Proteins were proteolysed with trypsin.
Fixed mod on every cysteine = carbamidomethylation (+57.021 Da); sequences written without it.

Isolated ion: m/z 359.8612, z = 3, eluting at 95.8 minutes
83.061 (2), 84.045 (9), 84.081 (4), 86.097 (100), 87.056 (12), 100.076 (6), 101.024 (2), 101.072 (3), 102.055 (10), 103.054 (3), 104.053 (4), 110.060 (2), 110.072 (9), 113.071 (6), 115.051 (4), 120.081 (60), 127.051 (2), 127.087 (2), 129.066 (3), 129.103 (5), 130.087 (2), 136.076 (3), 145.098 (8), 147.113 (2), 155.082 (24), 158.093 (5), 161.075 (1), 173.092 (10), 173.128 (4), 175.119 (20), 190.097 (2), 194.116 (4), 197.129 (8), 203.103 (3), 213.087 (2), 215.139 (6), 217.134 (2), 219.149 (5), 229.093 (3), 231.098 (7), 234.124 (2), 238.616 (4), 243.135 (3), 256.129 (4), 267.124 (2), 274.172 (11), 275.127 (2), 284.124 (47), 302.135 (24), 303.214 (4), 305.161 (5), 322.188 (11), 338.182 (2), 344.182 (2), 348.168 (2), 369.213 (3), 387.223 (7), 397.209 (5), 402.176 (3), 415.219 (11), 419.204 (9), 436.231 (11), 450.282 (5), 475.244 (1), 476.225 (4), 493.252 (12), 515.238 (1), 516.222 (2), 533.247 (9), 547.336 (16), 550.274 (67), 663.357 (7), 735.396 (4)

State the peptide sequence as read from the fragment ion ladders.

With m/z 359.8612 and charge 3+, the precursor has a neutral mass of 1076.562 Da.

Reading from the C-terminal end, the y series starts at water plus a proton (19.018):
y1 175.119: +156.101 = R
y2 322.188: +147.069 = F
y3 436.231: +114.043 = N
y4 493.252: +57.021 = G
y5 550.274: +57.022 = G
y6 663.357: +113.083 = L/I
Difference between MH+ and the last y ion: 414.21 = an open gap

b series from the N-terminal end, starting value H+ (1.007):
b2 173.092: +172.085 = a gap that may be A + T (this step gives no order)
b3 302.135: +129.043 = E
b4 415.219: +113.084 = L/I

These singly charged ions give only part of the sequence: <172.085>ELLGGNFR. Each L may be isoleucine.

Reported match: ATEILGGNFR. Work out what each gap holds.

Gap 172.085 -> AT (172.085)
Calculated mass 1076.561 Da; observed 1076.562 Da.

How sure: 0.99
Fragment matches:
| m/z | ion |
|---|---|
| 84.045 | E-H2O immonium |
| 86.097 | L/I immonium |
| 87.056 | N immonium |
| 102.055 | E immonium |
| 115.051 | int GG |
| 120.081 | F immonium |
| 145.098 | a2 |
| 155.082 | b2-H2O |
| 158.093 | y1-NH3 |
| 173.092 | b2 |
| 175.119 | y1 |
| 203.103 | int TE-CO |
| 213.087 | int TE-H2O |
| 215.139 | int EI-CO |
| 229.093 | int GGN |
| 231.098 | int TE |
| 238.616 | y4-NH3++ |
| 243.135 | int EI |
| 267.124 | y5-NH3++ |
| 284.124 | b3-H2O |
| 302.135 | b3 |
| 305.161 | y2-NH3 |
| 322.188 | y2 |
| 344.182 | int TEI |
| 387.223 | a4 |
| 397.209 | b4-H2O |
| 415.219 | b4 |
| 419.204 | y3-NH3 |
| 436.231 | y3 |
| 475.244 | y4-H2O |
| 476.225 | y4-NH3 |
| 493.252 | y4 |
| 533.247 | y5-NH3 |
| 550.274 | y5 |
| 663.357 | y6 |